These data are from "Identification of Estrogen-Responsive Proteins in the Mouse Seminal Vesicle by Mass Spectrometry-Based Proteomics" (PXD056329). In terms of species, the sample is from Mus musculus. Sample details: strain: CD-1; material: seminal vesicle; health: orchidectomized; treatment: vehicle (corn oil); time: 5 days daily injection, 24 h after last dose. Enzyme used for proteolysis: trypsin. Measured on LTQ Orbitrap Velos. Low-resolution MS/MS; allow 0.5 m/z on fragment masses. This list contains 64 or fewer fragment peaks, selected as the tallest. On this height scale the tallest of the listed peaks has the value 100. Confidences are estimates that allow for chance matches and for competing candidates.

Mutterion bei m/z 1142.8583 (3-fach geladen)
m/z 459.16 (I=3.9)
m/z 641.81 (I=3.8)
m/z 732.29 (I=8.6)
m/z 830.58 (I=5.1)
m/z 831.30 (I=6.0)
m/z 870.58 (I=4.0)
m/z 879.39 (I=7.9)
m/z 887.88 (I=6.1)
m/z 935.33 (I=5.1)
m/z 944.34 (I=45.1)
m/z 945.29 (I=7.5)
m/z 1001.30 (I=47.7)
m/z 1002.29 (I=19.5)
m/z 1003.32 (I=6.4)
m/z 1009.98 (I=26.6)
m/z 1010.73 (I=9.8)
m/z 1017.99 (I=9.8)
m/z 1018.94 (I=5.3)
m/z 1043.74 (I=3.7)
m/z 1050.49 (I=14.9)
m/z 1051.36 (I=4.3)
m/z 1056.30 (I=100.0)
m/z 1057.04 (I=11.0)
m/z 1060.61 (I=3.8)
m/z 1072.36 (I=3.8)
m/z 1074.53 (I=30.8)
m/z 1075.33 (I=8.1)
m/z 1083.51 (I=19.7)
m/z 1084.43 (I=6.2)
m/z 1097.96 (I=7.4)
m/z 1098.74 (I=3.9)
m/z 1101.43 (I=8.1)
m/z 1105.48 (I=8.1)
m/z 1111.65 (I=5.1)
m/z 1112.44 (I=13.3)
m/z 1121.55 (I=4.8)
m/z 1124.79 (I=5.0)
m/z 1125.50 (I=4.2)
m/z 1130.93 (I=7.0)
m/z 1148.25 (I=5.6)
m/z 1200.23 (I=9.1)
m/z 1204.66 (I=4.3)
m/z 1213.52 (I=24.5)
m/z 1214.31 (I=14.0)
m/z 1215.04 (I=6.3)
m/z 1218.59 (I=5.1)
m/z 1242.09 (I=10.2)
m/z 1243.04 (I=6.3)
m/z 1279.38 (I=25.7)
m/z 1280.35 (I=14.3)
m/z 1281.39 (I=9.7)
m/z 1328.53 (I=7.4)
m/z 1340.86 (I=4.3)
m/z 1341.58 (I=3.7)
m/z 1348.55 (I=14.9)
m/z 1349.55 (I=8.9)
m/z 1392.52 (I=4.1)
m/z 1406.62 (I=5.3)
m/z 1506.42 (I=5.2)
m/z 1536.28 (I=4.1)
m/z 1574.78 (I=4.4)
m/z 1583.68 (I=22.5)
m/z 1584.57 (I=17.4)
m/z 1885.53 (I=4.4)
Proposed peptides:
* LFPSGLDQKDMHGDSEYNIMFGPDIC(+57.02)GPGTK, probability 0.99
PTMs: carbamidomethylation on C26
Chemical formula: C149H224N38O49S3
Calculated mass: 3425.5366 Da
Share of listed intensity explained: 63%
Bond coverage: 14 of 30
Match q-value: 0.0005
Organism: Mus musculus
Residues whose order the peaks leave open: P3-L6, D7-D10, H12-E16, P23-D24, I25-C26, G27-K31
Peaks accounted for:
m/z 1056.30: y(29)^3
m/z 1001.30: y(10)
m/z 944.34: y(9)
m/z 1074.53: b(19)^2
m/z 1279.38: y(12)
m/z 1213.52: b(21)^2
m/z 1583.68: y(29)^2
m/z 1083.51: b(10)-H2O
m/z 1002.29: y(10) 13C
m/z 1348.55: b(24)^2
m/z 1280.35: y(12) 13C
m/z 1242.09: b(22)^2
m/z 1017.99: b(18)^2
m/z 732.29: y(7)
m/z 1105.48: y(30)^3
m/z 1101.43: b(10)
m/z 879.39: b(16)^2
m/z 945.29: y(9) 13C
m/z 1097.96: y(20)^2
m/z 1130.93: b(20)-H2O^2
m/z 1148.25: y(11)
m/z 1406.62: y(25)^2
m/z 1506.42: y(14)
m/z 1392.52: y(13)
m/z 459.16: y(5)
m/z 1341.58: a(12)